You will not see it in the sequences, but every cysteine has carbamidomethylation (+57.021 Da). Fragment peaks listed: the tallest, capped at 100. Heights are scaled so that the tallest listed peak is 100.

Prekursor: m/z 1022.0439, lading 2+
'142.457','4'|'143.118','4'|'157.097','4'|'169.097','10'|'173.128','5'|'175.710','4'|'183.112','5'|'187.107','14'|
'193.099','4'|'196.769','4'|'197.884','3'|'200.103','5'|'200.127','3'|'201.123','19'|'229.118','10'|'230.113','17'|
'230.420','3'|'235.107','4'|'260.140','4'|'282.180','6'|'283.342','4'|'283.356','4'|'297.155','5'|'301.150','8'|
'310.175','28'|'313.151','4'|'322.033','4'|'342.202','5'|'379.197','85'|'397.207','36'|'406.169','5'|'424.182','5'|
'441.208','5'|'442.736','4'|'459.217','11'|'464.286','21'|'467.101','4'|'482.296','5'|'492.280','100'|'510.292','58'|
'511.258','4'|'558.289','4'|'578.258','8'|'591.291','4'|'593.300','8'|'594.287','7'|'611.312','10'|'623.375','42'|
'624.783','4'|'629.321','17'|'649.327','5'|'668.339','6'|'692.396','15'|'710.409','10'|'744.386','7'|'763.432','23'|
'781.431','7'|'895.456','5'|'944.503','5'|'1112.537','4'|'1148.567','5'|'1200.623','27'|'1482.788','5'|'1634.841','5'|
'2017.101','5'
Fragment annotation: y2 at 187.107, y8 at 744.386, b3 at 310.175, b4 at 397.207, b5 at 510.292, b6 at 623.375, b7 at 710.409, b9 at 944.503, b12 at 1200.623, y2-H2O at 169.097, y3-H2O at 297.155, b2-H2O at 193.099, b4-H2O at 379.197, b5-H2O at 492.280, b7-H2O at 692.396, b8-H2O at 763.432, a2 at 183.112, a3 at 282.180, a5 at 482.296, VG internal at 157.097, SL-CO internal at 173.128, QA internal at 200.103, SL internal at 201.123, TQ internal at 230.113, AY internal at 235.107, TQA internal at 301.150
Assignment: [Gln->pyro-Glu]-QVVSLLSAYANAVGLGTTQAP
Probability correct: 0.99
Elemental formula: C91H147N23O30; Mass error: +2.4 ppm; Explained intensity: 70%; Bonds covered: 9 of 20; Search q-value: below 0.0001; Protein: MICOS complex subunit MIC60 (immt, A0A8C4DWH4); Residues: 748-768

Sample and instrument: Taxonomy: Dicentrarchus labrax. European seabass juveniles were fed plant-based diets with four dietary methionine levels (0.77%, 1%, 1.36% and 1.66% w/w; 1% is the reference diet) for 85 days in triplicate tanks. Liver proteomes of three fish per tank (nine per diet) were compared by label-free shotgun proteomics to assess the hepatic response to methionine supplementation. The proteins underwent trypsin digestion. Acquired on Q Exactive.